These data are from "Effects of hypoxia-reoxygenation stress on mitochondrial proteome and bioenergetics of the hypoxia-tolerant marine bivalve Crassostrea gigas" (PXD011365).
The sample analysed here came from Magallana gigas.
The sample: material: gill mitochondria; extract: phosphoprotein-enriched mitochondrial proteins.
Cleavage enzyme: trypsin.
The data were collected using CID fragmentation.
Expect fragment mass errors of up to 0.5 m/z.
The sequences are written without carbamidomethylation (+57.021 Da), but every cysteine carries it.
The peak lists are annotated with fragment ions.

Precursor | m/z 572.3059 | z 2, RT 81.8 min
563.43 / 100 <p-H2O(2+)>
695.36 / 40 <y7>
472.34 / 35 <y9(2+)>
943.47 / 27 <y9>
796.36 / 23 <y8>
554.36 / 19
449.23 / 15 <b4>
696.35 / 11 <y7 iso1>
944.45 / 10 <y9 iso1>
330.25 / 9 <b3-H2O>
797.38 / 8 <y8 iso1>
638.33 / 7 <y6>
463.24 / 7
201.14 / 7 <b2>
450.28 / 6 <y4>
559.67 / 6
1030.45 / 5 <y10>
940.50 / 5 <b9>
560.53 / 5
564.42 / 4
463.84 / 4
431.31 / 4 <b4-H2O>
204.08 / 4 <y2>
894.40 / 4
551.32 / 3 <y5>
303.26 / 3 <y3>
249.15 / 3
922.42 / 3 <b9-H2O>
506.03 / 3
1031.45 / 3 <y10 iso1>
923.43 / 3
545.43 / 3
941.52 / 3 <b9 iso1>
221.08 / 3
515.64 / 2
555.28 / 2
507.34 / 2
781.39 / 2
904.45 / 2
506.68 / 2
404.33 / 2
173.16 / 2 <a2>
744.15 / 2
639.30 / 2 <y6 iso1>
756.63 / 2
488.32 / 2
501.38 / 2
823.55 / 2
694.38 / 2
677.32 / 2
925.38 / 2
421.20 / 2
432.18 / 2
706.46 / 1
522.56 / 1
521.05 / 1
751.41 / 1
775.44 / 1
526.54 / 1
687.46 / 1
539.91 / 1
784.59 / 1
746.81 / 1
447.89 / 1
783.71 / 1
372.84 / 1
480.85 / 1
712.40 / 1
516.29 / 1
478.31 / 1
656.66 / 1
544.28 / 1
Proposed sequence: LSFTGSTFVGK (almost certain)
Precursor mass error: +0.1 ppm; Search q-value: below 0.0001; Residues whose order the peaks leave open: G10-K11